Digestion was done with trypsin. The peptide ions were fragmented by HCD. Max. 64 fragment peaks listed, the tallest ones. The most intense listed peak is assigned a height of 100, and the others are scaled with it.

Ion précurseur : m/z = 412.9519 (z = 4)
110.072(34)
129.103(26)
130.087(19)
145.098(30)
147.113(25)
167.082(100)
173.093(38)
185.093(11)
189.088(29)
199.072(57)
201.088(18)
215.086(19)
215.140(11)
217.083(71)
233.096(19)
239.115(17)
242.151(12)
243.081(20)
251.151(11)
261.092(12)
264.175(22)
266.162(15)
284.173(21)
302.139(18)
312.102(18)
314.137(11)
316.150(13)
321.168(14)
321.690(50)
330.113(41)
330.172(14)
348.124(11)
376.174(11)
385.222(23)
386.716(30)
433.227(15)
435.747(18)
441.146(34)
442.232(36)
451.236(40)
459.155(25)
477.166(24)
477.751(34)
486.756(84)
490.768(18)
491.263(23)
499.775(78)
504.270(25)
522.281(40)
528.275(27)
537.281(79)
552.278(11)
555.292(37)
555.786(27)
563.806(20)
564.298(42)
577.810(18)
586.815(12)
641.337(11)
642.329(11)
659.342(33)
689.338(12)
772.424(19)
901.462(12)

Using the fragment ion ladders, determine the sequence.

Neutral mass 1647.778 Da (precursor m/z 412.9519, 4+).

Starting from water plus a proton (19.018), the y series reads from the C-terminus:
y1 147.113: +128.095 = K
y2 284.173: +137.060 = H
y3 385.222: +101.049 = T
y4 522.281: +137.059 = H
y5 659.342: +137.061 = H
y6 772.424: +113.082 = L/I
y7 901.462: +129.038 = E
Last y ion to whole peptide (MH+): 747.32 = a stretch of undetermined residues

b ladder as read from the N-terminus, with a proton (1.007) as the base:
b2 261.092: +260.085 = a gap that fits E + M (order open)
b3 348.124: +87.032 = S
b4 477.166: +129.042 = E

b 477.166 plus y 901.462 differs from the neutral mass plus two protons by 271.17 = a stretch of undetermined residues

Result: <260.085>SE<271.17>ELHHTHK, incomplete where a mass is shown. L = Leu or Ile.

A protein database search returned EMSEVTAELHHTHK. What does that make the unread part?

260.085 Da is EM, whose residues add up to 260.083.
271.17 Da is VTA, whose residues add up to 271.153.
Calculated mass 1647.768 Da; observed 1647.778 Da.

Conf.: 99%
Peak labels: {"Imm-H": 110.072, "y1-H2O": 129.103, "y1-NH3": 130.087, "int(TA-CO)": 145.098, "y1": 147.113, "int(TA)": 173.093, "int(SE-CO)": 189.088, "int(SE-H2O)": 199.072, "int(AE)": 201.088, "int(SE)": 217.083, "a2": 233.096, "int(HT)": 239.115, "b2-H2O": 243.081, "int(LH)": 251.151, "b2": 261.092, "y2-H2O": 266.162, "y2": 284.173, "int(TAE)": 302.139, "int(SEV)": 316.150, "y5-H2O(2+)": 321.168, "b3-H2O": 330.113, "y5(2+)": 330.172, "b3": 348.124, "int(HHT)": 376.174, "y3": 385.222, "y6(2+)": 386.716, "y7-H2O(2+)": 442.232, "y7(2+)": 451.236, "b4-H2O": 459.155, "b4": 477.166, "y8-H2O(2+)": 477.751, "y8(2+)": 486.756, "y4-H2O": 504.270, "y4": 522.281, "y9-H2O(2+)": 528.275, "y9(2+)": 537.281, "y10-H2O(2+)": 577.810, "y10(2+)": 586.815, "y11-H2O(2+)": 642.329, "y5": 659.342, "y6": 772.424, "y7": 901.462}